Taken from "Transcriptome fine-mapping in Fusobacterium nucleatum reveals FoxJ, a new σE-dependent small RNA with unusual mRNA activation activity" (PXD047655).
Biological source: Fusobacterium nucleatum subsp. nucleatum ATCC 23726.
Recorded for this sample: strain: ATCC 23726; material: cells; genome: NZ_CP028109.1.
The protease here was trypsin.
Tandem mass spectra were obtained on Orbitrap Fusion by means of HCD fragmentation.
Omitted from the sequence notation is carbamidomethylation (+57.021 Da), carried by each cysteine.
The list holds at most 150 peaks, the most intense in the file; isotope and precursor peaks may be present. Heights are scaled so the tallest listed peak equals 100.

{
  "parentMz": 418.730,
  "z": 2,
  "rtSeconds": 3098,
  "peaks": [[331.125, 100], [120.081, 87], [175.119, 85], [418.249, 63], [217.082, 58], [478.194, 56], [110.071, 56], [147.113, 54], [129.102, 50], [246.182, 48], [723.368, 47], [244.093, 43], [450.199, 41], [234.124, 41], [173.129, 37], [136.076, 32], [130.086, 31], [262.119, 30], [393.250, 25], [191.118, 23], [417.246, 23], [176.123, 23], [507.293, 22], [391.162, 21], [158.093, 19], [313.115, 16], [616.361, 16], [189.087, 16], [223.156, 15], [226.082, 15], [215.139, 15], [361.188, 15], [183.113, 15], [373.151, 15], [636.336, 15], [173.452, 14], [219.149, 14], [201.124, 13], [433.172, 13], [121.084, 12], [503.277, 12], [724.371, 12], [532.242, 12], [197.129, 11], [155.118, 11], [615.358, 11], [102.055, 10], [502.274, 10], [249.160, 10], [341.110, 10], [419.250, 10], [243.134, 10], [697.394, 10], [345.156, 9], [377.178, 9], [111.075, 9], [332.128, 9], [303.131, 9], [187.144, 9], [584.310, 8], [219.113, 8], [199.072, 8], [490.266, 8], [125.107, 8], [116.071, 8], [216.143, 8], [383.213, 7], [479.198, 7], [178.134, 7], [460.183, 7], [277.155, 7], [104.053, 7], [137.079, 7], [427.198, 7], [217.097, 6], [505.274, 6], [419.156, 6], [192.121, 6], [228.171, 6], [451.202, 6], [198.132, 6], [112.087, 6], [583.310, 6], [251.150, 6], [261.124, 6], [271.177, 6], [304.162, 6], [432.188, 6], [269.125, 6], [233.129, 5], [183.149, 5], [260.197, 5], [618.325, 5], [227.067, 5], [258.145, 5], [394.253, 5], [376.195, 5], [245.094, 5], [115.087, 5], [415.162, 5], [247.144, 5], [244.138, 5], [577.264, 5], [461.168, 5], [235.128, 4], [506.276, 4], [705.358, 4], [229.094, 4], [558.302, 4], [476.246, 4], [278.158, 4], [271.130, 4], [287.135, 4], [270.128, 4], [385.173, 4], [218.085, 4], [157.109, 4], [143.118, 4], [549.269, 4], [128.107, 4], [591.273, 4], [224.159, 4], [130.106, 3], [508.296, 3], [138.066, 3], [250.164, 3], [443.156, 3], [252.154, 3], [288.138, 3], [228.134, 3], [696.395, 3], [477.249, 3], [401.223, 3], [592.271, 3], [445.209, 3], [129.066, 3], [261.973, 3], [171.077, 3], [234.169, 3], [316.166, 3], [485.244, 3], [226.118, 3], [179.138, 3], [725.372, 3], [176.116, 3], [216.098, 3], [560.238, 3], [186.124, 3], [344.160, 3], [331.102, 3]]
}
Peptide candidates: {"LSENFVK": "99%"}
Elemental formula: C38H61N9O12
Share of listed intensity explained: 39%
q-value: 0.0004
Observed mass: 835.445 Da
Residues the ladder does not order: none
Annotation: 331.125 = int(SEN), 120.081 = imm F, 478.194 = int(SENF), 147.113 = y1, 129.102 = y1-H2O, 246.182 = y2, 723.368 = y6, 173.129 = a2, 130.086 = y1-NH3, 393.250 = y3, 507.293 = y4, 391.162 = int(ENF), 313.115 = int(SEN-H2O), 361.188 = int(NFV), 183.113 = b2-H2O, 373.151 = int(ENF-H2O), 636.336 = y5, 201.124 = b2, 121.084 = imm F+i, 724.371 = y6+i, 102.055 = imm E, 332.128 = int(SEN)+i, 490.266 = y4-NH3, 479.198 = int(SENF)+i, 228.171 = y2-H2O, 618.325 = y5-H2O, 394.253 = y3+i, 705.358 = y6-H2O, 591.273 = b5, 130.106 = y1-H2O+i, 508.296 = y4+i, 725.372 = y6+2i